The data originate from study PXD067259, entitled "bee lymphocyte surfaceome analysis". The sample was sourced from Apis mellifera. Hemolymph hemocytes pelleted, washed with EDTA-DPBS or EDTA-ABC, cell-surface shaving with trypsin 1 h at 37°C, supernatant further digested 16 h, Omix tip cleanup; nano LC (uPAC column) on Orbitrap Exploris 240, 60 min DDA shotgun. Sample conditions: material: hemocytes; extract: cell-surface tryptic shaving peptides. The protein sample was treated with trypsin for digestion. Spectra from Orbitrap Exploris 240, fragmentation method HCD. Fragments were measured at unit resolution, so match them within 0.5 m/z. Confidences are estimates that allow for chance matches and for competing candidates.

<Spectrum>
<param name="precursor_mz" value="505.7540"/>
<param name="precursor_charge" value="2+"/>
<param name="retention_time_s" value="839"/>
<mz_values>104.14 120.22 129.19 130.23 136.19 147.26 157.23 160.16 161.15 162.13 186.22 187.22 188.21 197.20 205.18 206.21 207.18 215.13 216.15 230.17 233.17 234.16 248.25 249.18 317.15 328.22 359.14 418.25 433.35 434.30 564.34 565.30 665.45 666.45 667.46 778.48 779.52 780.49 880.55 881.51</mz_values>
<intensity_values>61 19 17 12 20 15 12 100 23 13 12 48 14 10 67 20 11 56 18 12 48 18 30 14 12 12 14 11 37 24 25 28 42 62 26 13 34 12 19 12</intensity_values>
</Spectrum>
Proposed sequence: MTITMGQTK [very high]
Chemical formula: C41H75N11O14S2
Calculated monoisotopic mass: 1009.4936 Da
Bonds covered: 6 of 8
Protein match: Larval-specific very high density lipoprotein precursor (726182, A0A7M6UWP8)
Residues: 1157-1165
Protein's organism: Apis mellifera
Residues whose order the peaks leave open: M1-T2, G6-Q7
Labelled peaks:
ion	m/z
y1-H2O	129.19
y1	147.26
a2	205.18
b2-H2O	215.13
y2-H2O	230.17
b2	233.17
y2	248.25
b3-H2O	328.22
y4	433.35
y5	564.34
y6	665.45
y7	778.48